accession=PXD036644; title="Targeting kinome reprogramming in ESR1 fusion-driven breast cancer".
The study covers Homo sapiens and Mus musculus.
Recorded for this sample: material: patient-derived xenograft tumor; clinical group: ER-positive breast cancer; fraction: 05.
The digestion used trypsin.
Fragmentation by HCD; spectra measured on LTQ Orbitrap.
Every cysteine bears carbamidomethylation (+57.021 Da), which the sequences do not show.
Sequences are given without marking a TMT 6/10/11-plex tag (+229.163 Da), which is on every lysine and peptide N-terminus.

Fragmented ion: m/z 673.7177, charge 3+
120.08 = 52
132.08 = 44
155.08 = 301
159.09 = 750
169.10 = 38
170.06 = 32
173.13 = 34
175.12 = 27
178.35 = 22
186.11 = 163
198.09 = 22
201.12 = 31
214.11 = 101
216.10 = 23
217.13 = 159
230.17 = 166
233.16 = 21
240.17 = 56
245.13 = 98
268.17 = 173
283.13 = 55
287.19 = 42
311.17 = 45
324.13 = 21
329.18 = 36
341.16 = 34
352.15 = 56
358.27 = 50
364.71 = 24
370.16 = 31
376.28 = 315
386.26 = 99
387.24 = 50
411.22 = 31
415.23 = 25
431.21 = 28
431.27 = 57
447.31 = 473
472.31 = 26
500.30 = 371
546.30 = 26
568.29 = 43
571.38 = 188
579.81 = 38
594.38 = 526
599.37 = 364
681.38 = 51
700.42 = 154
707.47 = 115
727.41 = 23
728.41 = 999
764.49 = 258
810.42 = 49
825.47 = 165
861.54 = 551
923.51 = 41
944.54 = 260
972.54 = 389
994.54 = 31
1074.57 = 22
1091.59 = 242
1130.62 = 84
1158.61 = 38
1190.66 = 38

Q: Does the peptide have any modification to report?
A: The answer is no.

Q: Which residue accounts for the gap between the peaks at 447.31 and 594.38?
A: The spacing comes out at 147.07. That corresponds to phenylalanine (F), residue mass 147.07.

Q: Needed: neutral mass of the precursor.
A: The value is 2018.131 Da, the product of (m/z − 1.00728) and 3.

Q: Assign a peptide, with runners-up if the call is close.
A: GVNVEPFWPGLFAK (near certain, 99%)

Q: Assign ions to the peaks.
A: 120.08: immonium F, 155.08: int PG, 159.09: immonium W, 217.13: int PF-CO, 230.17: cleaved tag, 245.13: int PF, 268.17: int PGL, 287.19: b1+, 341.16: int WPG, 358.27: a2+, 376.28: y1+, 386.26: b2+, 415.23: int PGLF, 431.21: int PFW, 431.27: y6++, 447.31: y2+, 472.31: a3+, 500.30: b3+, 571.38: a4+, 594.38: y3+, 599.37: b4+, 700.42: a5+, 707.47: y4+, 728.41: b5+, 764.49: y5+, 825.47: b6+, 861.54: y6+, 944.54: a7+, 972.54: b7+, 1130.62: a8+, 1158.61: b8+

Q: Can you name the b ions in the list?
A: b1, b2, b3, b4, b5, b6, b7 and b8.